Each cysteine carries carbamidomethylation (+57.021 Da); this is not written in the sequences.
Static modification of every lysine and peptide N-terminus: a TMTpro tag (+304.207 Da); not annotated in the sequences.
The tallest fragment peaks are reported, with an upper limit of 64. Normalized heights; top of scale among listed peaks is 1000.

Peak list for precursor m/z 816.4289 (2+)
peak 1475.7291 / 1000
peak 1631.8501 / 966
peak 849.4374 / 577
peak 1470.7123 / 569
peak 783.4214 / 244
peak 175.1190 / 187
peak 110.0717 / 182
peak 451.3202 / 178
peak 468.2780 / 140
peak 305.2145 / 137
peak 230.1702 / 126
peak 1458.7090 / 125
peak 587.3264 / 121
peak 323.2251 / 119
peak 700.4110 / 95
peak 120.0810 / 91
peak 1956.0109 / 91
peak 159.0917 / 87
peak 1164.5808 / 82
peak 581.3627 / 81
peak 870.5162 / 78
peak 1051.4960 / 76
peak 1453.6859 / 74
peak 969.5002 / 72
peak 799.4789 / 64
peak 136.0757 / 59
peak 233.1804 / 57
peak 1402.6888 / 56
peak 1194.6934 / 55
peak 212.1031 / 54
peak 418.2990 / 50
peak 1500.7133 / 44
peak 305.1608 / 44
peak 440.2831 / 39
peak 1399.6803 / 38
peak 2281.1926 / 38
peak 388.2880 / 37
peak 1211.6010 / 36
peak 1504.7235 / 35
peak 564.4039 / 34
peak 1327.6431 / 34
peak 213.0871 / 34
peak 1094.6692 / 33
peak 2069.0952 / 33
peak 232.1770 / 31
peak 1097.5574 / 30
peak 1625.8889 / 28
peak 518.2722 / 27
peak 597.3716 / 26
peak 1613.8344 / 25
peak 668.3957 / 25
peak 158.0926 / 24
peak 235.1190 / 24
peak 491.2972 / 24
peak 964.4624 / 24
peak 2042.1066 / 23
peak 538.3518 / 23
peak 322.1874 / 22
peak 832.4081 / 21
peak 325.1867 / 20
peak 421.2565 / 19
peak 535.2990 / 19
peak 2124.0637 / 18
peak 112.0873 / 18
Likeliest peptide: YISDWQNVFR
Chance of being right: 0.99
Elemental formula: C70[13C]7H111N17[15N]2O20
Mass error: +0.3 ppm
Share of listed intensity explained: 46%
Organism: Python bivittatus
Neutral mass: 1630.843 Da
Peak labels: y_1 (175.12); y_2 (322.19); y_3 (421.26); y_4 (535.30); y_6 (849.44); y_7 (964.46); y_8 (1051.50); y_9 (1164.58); b_1 (468.28); b_2 (581.36); b_3 (668.40); b_4 (783.42); b_5 (969.50); b_6 (1097.56); b_7 (1211.60); y_1-NH3 (158.09); y_2-NH3 (305.16); y_4-NH3 (518.27); y_6-NH3 (832.41); a_1 (440.28); p (1631.85); Imm-R-NH3 (112.09); Imm-F (120.08); Imm-Y (136.08); Imm-W (159.09); whole tag (305.21)

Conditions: Source organism: Python bivittatus. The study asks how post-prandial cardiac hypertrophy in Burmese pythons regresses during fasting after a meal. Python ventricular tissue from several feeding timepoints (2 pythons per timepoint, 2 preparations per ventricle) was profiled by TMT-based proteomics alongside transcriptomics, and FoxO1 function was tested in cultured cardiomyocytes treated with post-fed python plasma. Experimental condition: material: heart ventricle tissue; mixed: pooled feeding timepoints (TMT multiplex). Enzymatic digestion was performed using trypsin. The data come from Q Exactive HF-X. The peak lists were processed by MaxQuant, which moves fragments of known charge to their 1+ m/z.